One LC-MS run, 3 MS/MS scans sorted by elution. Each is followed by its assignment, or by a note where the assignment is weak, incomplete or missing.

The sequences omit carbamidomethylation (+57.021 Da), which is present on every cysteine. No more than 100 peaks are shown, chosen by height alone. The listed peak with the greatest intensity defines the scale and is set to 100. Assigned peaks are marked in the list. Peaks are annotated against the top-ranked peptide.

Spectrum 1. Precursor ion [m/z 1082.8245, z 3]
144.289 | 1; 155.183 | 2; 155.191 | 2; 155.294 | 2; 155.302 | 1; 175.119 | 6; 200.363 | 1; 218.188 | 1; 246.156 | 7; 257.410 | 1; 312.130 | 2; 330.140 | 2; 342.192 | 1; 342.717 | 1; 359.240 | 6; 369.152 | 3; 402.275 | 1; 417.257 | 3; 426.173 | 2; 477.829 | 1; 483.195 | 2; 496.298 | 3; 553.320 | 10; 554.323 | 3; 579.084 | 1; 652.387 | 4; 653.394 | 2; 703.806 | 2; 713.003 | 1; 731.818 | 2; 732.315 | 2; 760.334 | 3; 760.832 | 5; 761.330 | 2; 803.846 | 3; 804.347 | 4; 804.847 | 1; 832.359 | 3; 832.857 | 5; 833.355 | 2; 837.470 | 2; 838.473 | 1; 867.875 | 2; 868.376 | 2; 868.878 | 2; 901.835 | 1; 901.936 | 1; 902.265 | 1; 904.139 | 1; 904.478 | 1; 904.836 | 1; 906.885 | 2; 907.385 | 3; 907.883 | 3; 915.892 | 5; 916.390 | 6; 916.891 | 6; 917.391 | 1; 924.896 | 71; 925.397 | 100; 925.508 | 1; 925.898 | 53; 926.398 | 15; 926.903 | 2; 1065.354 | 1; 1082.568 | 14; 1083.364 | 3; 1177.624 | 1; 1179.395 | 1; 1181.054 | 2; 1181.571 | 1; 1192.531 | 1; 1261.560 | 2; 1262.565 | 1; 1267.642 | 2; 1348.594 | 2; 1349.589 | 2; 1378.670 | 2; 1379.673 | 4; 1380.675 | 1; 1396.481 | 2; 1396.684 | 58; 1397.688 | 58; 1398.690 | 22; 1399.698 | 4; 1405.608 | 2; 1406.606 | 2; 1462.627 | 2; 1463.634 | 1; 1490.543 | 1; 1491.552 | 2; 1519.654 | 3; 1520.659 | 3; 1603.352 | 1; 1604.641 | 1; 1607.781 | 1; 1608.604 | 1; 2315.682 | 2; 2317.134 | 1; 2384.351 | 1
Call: none found

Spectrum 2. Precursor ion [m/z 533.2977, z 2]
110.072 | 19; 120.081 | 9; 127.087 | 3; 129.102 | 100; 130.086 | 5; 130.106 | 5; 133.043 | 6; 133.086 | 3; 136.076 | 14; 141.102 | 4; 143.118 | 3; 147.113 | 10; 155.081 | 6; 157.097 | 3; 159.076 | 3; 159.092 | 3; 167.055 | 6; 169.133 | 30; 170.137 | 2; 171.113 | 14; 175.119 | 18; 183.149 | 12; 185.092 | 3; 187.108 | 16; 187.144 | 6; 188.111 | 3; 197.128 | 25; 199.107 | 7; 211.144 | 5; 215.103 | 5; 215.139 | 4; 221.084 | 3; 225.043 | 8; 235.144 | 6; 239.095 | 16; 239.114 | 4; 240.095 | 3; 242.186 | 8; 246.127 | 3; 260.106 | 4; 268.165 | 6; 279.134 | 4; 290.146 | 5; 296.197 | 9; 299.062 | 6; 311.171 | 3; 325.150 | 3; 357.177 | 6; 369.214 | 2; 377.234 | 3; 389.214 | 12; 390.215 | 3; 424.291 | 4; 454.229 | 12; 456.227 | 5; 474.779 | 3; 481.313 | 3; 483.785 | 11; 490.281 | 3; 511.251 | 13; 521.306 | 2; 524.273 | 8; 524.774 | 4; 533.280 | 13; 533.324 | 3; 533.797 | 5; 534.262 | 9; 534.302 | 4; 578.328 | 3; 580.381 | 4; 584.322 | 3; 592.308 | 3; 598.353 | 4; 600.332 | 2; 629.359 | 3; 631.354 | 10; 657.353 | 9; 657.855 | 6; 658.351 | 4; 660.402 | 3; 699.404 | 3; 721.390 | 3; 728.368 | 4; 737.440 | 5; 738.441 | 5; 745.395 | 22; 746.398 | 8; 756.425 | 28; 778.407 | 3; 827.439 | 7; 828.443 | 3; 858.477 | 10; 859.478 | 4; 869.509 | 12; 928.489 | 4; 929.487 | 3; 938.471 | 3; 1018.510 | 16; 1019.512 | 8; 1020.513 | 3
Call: none found

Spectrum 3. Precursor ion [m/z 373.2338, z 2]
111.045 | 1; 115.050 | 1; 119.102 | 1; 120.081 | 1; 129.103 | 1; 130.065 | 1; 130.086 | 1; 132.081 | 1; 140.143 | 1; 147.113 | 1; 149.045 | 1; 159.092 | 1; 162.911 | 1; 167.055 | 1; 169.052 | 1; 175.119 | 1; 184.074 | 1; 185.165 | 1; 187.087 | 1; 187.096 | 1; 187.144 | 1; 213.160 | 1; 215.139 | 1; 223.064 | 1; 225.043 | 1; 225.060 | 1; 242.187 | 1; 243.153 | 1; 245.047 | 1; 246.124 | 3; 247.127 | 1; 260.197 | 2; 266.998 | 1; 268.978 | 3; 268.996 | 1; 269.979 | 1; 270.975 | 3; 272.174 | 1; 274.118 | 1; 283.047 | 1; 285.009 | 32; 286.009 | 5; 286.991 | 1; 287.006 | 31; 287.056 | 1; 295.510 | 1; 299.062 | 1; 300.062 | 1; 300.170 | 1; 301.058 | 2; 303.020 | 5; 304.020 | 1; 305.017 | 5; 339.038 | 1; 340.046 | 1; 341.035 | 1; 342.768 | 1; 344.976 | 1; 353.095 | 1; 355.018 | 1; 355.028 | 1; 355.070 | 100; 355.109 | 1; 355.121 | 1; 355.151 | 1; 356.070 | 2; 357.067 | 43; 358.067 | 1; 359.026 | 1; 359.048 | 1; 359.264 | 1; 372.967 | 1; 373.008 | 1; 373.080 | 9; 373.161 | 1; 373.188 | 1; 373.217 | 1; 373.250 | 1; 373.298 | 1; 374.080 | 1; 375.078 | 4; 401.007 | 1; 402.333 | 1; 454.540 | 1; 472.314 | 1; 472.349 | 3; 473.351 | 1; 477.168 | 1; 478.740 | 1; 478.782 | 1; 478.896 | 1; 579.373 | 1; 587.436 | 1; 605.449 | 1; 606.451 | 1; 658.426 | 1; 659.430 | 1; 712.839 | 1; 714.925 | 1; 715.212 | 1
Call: unassigned

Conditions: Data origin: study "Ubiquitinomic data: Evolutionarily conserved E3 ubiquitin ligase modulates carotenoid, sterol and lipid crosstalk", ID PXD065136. Taxon: Phaffia rhodozyma. Sample conditions: strain: CBS 6938; genotype: wild type; material: cells; time: 12 h culture; extract: K-ε-GG ubiquitin remnant peptide enrichment. Proteolysis was carried out with trypsin. Spectra were acquired by HCD fragmentation; the instrument was Q Exactive HF-X.